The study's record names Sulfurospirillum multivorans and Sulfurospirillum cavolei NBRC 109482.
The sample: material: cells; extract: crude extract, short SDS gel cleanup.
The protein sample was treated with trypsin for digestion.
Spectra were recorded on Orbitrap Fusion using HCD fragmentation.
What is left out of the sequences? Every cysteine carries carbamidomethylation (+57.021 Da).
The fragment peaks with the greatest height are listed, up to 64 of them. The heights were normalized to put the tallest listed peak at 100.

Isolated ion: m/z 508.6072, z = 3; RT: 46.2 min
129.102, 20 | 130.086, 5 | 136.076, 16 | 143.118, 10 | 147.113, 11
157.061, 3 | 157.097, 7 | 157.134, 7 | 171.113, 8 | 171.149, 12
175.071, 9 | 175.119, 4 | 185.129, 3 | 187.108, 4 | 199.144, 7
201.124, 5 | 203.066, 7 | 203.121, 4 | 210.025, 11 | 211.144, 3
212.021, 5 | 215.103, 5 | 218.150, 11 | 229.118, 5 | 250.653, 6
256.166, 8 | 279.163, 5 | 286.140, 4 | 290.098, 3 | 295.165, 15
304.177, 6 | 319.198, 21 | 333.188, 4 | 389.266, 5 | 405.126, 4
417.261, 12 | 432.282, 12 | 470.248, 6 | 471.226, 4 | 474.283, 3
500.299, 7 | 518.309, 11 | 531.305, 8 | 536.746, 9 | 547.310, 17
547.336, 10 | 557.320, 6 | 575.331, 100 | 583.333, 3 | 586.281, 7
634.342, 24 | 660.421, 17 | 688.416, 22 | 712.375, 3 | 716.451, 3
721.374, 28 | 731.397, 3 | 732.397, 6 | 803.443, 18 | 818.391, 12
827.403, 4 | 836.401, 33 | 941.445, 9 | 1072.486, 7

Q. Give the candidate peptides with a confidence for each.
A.
* RFLTGLDSSDITAK	near certain

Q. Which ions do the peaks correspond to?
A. y(1)-H2O 129.102 | y(1)-NH3 130.086 | internal GL-CO 143.118 | y(1) 147.113 | internal SS-H2O 157.061 | internal GL 171.113 | internal SS 175.071 | y(2)-NH3 201.124 | internal DS 203.066 | y(2) 218.150 | internal LD 229.118 | b(4)-H2O++ 250.653 | b(5)-H2O++ 279.163 | internal GLD 286.140 | internal DSS 290.098 | b(2) 304.177 | y(3) 319.198 | a(3) 389.266 | internal DSSD 405.126 | b(3) 417.261 | y(4) 432.282 | b(4)-H2O 500.299 | b(4) 518.309 | y(5) 547.310 | a(5) 547.336 | b(5)-H2O 557.320 | b(5) 575.331 | y(6) 634.342 | a(6) 660.421 | b(6) 688.416 | y(7) 721.374 | b(7) 803.443 | y(8)-H2O 818.391 | y(8) 836.401